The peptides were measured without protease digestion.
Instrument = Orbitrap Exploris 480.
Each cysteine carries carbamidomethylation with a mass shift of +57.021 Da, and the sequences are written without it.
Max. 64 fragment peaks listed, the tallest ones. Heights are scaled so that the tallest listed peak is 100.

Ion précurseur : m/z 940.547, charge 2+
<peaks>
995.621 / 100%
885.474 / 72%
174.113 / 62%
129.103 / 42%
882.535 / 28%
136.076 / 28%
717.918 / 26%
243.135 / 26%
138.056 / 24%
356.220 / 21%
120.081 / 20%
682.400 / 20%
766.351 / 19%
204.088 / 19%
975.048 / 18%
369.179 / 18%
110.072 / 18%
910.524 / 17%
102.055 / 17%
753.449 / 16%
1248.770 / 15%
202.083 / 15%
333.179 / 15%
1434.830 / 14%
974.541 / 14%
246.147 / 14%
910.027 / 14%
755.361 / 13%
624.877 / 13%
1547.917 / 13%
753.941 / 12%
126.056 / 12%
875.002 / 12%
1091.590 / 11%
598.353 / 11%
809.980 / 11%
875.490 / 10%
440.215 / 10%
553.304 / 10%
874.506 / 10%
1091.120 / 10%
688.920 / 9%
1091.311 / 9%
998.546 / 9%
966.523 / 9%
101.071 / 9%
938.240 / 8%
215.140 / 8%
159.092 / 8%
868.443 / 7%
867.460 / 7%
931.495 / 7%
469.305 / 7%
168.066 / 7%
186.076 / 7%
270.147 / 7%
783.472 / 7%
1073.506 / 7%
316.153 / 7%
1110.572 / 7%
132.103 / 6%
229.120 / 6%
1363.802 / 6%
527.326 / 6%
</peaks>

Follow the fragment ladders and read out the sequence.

Taking the precursor at m/z 940.547 with its charge of 2+, we get a neutral mass of 1879.079 Da.

y series (read from the C-terminus; start 19.018, water plus a proton):
y1 132.103: +113.085 = L/I
y2 246.147: +114.044 = N
y3 333.179: +87.032 = S
y 885.474: +552.295 = unidentified residues
The whole peptide (MH+) lies 994.61 above the last y ion, matching unidentified residues

b ladder as read from the N-terminus, with a proton (1.007) as the base:
b2 243.135: +242.128 = maybe E + L/I, or K + N; order not shown
b3 356.220: +113.085 = L/I
b4 469.305: +113.085 = L/I
b5 598.353: +129.048 = E
b7 783.472: +185.119 = maybe G + K; order not shown
b8 882.535: +99.063 = V
b9 995.621: +113.086 = L/I
b 1248.770: +253.149 = maybe P + R; order not shown
b 1363.802: +115.032 = D
b 1434.830: +71.028 = A
b 1547.917: +113.087 = L/I
Difference between MH+ less water and the last b ion: 314.16 = maybe K + W; order not shown

Combined: (242.128 Da)LLE(185.119 Da)VL(253.149 Da)DALSNL. These steps give only the mass of each gap. L = Leu or Ile.

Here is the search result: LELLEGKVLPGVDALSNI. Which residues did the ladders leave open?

Gap 242.128 -> LE (242.127)
Gap 185.119 -> GK (185.116)
Gap 253.149 -> PGV (253.143)
Peptide mass: 1879.067 Da (calculated).

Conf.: 99%
Peak identities:
132.103	y1 +I
246.147	y2 +N
333.179	y3 +S
885.474	y9
243.135	b2 +LE
356.220	b3 +L
469.305	b4 +L
598.353	b5 +E
783.472	b7 +GK
882.535	b8 +V
995.621	b9 +L
1248.770	b12 +PGV
1363.802	b13 +D
682.400	b13^2+
1434.830	b14 +A
717.918	b14^2+
1547.917	b15 +L
875.002	b17^2+ +SN
229.120	y2-17
316.153	y3-17
867.460	y9-18
868.443	y9-17
753.941	y15-18^2+
875.490	y17-17^2+
215.140	a2
202.083	internal SN
369.179	internal PGVD
440.215	internal PGVDA
553.304	internal PGVDAL
102.055	immonium E